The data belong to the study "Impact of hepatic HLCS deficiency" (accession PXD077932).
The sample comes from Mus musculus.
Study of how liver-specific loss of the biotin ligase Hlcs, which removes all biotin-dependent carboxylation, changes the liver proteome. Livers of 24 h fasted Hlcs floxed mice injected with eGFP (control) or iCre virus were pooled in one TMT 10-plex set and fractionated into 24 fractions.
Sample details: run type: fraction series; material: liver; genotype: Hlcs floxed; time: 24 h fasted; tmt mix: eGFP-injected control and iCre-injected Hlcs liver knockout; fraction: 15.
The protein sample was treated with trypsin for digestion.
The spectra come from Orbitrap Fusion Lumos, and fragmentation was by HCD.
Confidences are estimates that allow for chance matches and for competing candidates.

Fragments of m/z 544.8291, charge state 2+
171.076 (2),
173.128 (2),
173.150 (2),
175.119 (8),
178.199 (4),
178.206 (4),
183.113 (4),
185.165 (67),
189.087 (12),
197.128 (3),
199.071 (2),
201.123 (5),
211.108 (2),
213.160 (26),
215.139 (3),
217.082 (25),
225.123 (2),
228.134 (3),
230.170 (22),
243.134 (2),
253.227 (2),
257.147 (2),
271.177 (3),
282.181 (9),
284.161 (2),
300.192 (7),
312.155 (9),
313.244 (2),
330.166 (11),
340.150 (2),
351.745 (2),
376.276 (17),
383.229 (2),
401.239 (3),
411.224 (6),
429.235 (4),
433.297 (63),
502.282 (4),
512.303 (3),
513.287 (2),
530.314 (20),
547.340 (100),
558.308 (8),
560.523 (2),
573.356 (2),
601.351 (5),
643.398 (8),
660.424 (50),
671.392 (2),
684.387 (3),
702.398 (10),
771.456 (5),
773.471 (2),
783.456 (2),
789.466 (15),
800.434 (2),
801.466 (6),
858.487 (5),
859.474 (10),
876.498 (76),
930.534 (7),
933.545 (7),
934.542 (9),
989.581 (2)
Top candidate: VISELNGK(tmt)
How sure: 99%
Modifications: a TMT 6/10/11-plex tag on K8
Intensity explained: 84%
Bonds covered: 7 of 7
Observed mass: 1087.644 Da
Peaks accounted for: internal IS-CO (173.128), internal IS-H2O (183.113), a2 (185.165), internal SE-CO (189.087), internal SE-H2O (199.071), internal IS (201.123), b2 (213.160), internal EL-CO (215.139), internal SE (217.082), internal EL-H2O (225.123), internal LN (228.134), intact tag (230.170), internal EL (243.134), b3-H2O (282.181), b3 (300.192), internal ISE-H2O (312.155), internal ISE (330.166), y1 (376.276), a4 (401.239), b4-H2O (411.224), b4 (429.235), y2 (433.297), y3-NH3 (530.314), y3 (547.340), y4-NH3 (643.398), y4 (660.424), y5-H2O (771.456), y5 (789.466), y6-H2O (858.487), y6-NH3 (859.474), y6 (876.498), y7 (989.581)